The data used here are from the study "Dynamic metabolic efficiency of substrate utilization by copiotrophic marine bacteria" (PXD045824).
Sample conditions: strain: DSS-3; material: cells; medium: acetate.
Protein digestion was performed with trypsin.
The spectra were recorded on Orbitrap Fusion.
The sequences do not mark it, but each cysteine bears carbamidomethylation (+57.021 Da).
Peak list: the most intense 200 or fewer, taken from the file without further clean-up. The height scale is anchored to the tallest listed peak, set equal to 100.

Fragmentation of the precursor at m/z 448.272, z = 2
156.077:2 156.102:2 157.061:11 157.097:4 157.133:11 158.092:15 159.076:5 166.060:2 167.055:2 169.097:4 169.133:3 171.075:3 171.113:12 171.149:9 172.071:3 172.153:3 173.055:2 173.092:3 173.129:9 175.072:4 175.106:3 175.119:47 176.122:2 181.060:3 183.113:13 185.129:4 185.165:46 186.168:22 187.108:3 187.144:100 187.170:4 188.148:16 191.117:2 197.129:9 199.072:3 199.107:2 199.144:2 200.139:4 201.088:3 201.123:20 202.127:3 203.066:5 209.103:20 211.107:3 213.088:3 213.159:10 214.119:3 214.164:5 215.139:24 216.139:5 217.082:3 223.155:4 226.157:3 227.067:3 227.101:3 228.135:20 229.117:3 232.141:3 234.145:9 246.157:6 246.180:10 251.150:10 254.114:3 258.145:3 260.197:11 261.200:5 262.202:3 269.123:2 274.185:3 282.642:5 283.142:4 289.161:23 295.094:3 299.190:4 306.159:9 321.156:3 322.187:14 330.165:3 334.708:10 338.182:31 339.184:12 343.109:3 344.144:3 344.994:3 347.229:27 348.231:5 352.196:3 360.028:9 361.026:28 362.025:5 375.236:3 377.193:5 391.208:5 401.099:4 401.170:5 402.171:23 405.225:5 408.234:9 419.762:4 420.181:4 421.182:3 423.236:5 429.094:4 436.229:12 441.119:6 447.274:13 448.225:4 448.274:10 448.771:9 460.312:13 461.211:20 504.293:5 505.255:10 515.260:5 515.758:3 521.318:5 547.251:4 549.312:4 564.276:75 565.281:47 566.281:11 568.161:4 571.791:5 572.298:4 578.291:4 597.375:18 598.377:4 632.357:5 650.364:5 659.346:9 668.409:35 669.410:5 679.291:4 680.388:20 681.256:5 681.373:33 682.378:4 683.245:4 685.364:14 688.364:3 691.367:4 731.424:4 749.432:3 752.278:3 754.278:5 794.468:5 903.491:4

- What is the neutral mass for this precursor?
  The value is 894.529 Da, the product of (m/z − 1.00728) and 2.

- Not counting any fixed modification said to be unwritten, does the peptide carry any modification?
  No, there is none to report.

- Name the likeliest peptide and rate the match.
  GGIAHITVK, probability 99%

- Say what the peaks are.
  * 200.139 = a3
* 228.135 = b3
* 246.180 = y2
* 299.190 = y5^2
* 334.708 = y6^2
* 347.229 = y3
* 348.231 = y3 iso1
* 408.234 = a5
* 419.762 = y8^2
* 436.229 = b5
* 448.274 = precursor^2
* 460.312 = y4
* 521.318 = a6
* 549.312 = b6
* 597.375 = y5
* 598.377 = y5 iso1
* 632.357 = b7-H2O
* 650.364 = b7
* 668.409 = y6
* 669.410 = y6 iso1
* 731.424 = b8-H2O
* 749.432 = b8

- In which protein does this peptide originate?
  ABM domain-containing protein (SPO0342, Q5LXC9, Ruegeria pomeroyi), residues 76 to 84.

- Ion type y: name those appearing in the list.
  y2, y3, y4, y5, y6 and y8.

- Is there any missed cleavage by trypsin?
  Count: 0.